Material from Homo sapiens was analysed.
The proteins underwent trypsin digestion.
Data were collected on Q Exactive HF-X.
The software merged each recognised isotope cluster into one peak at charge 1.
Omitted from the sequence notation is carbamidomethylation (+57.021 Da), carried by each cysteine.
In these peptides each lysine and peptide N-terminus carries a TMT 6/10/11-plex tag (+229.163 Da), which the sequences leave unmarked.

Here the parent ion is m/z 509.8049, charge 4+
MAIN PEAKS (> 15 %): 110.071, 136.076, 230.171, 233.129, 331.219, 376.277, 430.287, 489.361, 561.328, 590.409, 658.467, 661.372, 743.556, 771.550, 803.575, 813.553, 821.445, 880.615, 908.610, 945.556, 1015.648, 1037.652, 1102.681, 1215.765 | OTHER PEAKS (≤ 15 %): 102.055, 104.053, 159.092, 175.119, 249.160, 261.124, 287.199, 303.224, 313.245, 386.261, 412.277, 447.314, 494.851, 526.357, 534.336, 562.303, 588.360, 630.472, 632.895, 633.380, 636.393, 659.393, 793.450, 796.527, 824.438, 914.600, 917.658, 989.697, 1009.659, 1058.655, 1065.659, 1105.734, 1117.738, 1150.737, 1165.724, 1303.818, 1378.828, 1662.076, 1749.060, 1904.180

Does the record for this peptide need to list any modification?
None.

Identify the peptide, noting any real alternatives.
TVMPYISTTPAKLR (near certain, 99%)

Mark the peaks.
- 104.05: imm M
- 136.08: imm Y
- 175.12: y1
- 230.17: intact tag
- 233.13: int. PY-CO
- 261.12: int. PY
- 303.22: a1
- 331.22: b1
- 412.28: b2-H2O
- 430.29: b2
- 526.36: int. PAK
- 561.33: b3
- 793.45: a5
- 796.53: y5-NH3
- 813.55: y5
- 821.45: b5
- 914.60: y6
- 1015.65: y7
- 1102.68: y8
- 1215.77: y9
- 1378.83: y10

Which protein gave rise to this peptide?
Integrin beta-1 (ITGB1, P05556), residues 191 to 204.